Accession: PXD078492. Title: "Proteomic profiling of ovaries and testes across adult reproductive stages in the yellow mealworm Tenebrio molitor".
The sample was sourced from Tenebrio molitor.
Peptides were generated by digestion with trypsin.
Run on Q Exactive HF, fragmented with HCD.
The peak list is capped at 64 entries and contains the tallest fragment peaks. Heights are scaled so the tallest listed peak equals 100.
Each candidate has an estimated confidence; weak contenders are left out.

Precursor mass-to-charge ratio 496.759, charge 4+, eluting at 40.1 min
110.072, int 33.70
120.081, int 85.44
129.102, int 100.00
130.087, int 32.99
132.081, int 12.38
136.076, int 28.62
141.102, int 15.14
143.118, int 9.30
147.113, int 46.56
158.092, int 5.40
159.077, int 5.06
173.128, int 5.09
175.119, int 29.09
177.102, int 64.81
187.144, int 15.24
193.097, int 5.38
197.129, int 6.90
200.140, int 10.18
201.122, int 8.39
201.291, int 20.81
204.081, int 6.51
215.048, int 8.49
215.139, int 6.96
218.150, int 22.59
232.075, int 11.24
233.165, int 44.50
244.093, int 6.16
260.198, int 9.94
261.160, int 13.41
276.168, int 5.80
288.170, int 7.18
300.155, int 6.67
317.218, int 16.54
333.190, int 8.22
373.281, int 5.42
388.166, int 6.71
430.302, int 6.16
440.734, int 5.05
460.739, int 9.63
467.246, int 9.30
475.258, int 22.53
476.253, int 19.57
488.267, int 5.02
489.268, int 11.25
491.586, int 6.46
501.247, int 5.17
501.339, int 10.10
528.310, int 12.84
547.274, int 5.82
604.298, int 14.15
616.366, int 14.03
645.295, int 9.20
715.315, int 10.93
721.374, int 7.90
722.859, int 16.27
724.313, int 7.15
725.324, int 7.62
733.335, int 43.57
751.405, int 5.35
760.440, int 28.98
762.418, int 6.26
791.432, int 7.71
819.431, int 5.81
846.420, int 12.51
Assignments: {"y1": 147.11, "y2": 218.15, "y3": 317.22, "y4": 430.30, "y5": 501.34, "y6": 616.37, "y10++": 528.31, "b2": 333.19, "y1-H2O": 129.10, "y1-NH3": 130.09, "y2-H2O": 200.14, "y2-NH3": 201.12, "b2-H2O++": 158.09, "b5-H2O": 645.30, "b6-NH3++": 388.17, "b12-H2O++": 733.34, "a1": 177.10, "internal EN": 244.09, "internal DAL": 300.16, "imm. H": 110.07, "imm. F": 120.08}
Rank 1: (+57.02)-FKENSEHPDKVDALVAK
Confidence: 0.60
Other candidates: FKENSEH(+57.02)PDKVDALVAK (prob. 0.05); none of these (prob. 0.35)